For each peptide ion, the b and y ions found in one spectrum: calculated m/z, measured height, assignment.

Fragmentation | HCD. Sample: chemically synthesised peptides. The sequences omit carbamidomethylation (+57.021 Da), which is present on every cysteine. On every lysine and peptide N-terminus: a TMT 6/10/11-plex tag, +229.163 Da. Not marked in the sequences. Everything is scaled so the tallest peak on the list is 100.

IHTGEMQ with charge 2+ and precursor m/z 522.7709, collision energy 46
147.076 81 y1
278.117 12 y2
319.695 47 b4++
343.254 100 b1
384.216 29 b5++
480.313 92 b2
581.361 7 b3
638.382 24 b4
767.425 18 b5

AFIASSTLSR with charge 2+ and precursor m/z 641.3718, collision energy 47
175.119 85 y1
262.151 16 y2
301.207 97 b1
375.235 13 y3
448.276 100 b2
476.283 6 y4
561.360 61 b3
563.315 6 y5
632.397 38 b4
650.347 5 y6
719.429 18 b5
721.384 9 y7
806.461 9 b6
834.468 6 y8
907.509 3 b7
981.536 6 y9

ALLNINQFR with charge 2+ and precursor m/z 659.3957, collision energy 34
175.119 87 y1
301.207 100 b1
322.187 15 y2
414.291 82 b2
450.246 8 y3
527.375 47 b3
564.289 14 y4
641.418 84 b4
677.373 12 y5
754.502 33 b5
791.416 26 y6
868.545 21 b6
904.500 26 y7
996.604 20 b7
1017.584 31 y8
1143.672 11 b8

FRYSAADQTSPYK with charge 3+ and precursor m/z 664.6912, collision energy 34
267.173 6 b2++
318.700 12 y3++
376.276 48 y1
392.221 2 b4++
427.740 4 b5++
463.258 4 b6++
520.772 100 b7++
533.340 2 b2
539.339 42 y2
584.801 16 b8++
635.325 5 b9++
636.392 54 y3
678.841 4 b10++
723.424 18 y4
783.435 2 b4
824.472 7 y5
854.472 5 b5
925.509 5 b6
952.530 2 y6
1040.536 32 b7
1168.595 4 b8

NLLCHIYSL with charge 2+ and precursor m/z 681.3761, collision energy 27
110.071 7 imm. H
219.134 3 y2
344.213 1 b1
382.197 6 y3
434.239 93 b5++
457.297 2 b2
490.781 100 b6++
495.281 2 y4
570.381 6 b3
572.313 74 b7++
615.829 37 b8++
632.340 3 y5
730.412 17 b4
792.371 1 y6
867.471 17 b5
980.555 9 b6

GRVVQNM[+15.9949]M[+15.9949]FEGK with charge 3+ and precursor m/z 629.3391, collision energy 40
222.150 19 b2++
271.684 4 b3++
287.192 2 b1
321.218 7 b4++
376.276 19 y1
385.248 18 b5++
433.297 100 y2
442.269 46 b6++
443.293 8 b2
515.787 14 b7++
542.361 3 b3
562.340 72 y3
589.305 2 b8++
641.430 10 b4
709.408 59 y4
769.488 14 b5
856.444 2 y5
883.531 19 b6

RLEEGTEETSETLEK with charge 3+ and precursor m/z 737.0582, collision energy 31
309.705 2 y3++
314.703 7 b3++
360.229 2 y4++
376.276 49 y1
379.224 12 b4++
458.258 2 b6++
505.318 97 y2
522.780 24 b7++
587.301 53 b8++
618.402 58 y3
637.825 38 b9++
681.341 30 b10++
719.450 68 y4
745.862 100 b11++
796.386 70 b12++
848.493 27 y5
852.928 26 b13++
917.449 18 b14++
935.525 32 y6
1036.572 18 y7
1044.552 7 b7
1165.615 6 y8
1173.595 10 b8
1274.643 7 b9
1490.717 3 b11

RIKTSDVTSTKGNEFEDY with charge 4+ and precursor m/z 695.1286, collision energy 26
182.081 42 y1
297.108 50 y2
387.245 24 b6+++
420.268 2 b7+++
426.151 6 y3
453.950 5 b8+++
482.961 4 b9+++
516.643 3 b10+++
573.219 6 y4
580.364 17 b6++
629.898 2 b7++
635.729 42 b11+++
654.737 12 b12+++
680.422 6 b8++
692.751 33 b13+++
702.262 1 y5
723.938 2 b9++
735.765 100 b14+++
774.461 1 b10++
784.788 57 b15+++
827.802 84 b16+++
866.144 61 b17+++

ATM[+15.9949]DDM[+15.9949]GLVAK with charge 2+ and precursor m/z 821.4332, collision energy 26
301.207 46 b1
376.276 75 y1
402.255 16 b2
447.313 100 y2
546.381 45 y3
549.290 13 b3
664.317 62 b4
716.487 22 y5
779.344 89 b5
863.522 67 y6
978.549 46 y7
1096.485 17 b8
1195.554 39 b9
1266.591 18 b10

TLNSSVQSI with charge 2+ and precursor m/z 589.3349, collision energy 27
132.102 21 y1
219.134 89 y2
347.193 25 y3
444.302 4 b2
558.345 11 b3
645.377 9 b4
732.409 77 b5
831.477 100 b6
959.536 71 b7

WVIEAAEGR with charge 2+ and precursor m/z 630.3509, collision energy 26
175.119 15 y1
232.140 100 y2
361.183 2 y3
416.250 41 b1
432.220 3 y4
503.257 41 y5
515.318 33 b2
628.402 17 b3
632.300 13 y6
745.384 31 y7
757.445 45 b4
828.482 21 b5
844.452 48 y8
899.519 25 b6
1028.561 76 b7
1085.583 10 b8

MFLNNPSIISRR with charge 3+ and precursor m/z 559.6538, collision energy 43
166.114 3 y2++
175.119 81 y1
266.172 4 y4++
322.714 5 y5++
331.220 3 y2
361.211 61 b1
366.230 2 y6++
414.756 26 y7++
418.252 8 y3
471.778 3 y8++
508.279 100 b2
528.799 3 y9++
531.336 15 y4
585.341 3 y10++
621.363 53 b3
644.420 12 y5
658.875 6 y11++
731.452 7 y6
735.406 56 b4
751.921 5 b11++
828.505 7 y7
849.449 26 b5
1033.534 2 b7